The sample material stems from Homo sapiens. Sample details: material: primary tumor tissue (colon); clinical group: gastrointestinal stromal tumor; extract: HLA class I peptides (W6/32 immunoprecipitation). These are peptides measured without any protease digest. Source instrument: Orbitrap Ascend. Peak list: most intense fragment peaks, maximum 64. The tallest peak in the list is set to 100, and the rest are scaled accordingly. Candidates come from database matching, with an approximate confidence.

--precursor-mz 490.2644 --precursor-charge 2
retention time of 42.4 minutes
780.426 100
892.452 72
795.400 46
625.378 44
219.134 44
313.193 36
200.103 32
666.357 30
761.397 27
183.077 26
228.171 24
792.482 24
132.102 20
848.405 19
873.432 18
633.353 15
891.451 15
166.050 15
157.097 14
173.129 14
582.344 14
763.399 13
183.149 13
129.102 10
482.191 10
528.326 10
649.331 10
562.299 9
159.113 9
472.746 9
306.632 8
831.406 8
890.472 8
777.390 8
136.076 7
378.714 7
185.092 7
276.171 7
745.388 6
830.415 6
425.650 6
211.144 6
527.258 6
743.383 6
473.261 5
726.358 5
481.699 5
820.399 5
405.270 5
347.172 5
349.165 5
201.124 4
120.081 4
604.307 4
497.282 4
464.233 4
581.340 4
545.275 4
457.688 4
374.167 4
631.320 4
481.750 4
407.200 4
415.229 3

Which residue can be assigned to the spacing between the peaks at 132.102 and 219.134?
The gap is 87.032, which matches serine (S), residue mass 87.032.

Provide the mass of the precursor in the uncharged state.
978.514 Da, which is the difference m/z − 1.00728 multiplied by 2.

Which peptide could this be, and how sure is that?
- AQFKGTQSL	99%

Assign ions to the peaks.
120.08 imm(F), 132.10 y1, 183.08 b2-NH3, 200.10 b2, 201.12 y2-H2O, 219.13 y2, 347.17 b3, 374.17 int GTQS, 415.23 int KGTQ, 481.75 p-NH3^2+, 633.35 y6, 743.38 b7-H2O, 761.40 b7, 763.40 y7-NH3, 780.43 y7, 830.42 b8-H2O, 831.41 b8-NH3, 890.47 y8-H2O, 891.45 y8-NH3
Probably mixed in: SPEGRYSAL, 2+, precursor 490.25. Ions: 185.09 b2, 527.26 b5, 666.36 y6, 795.40 y7, 892.45 y8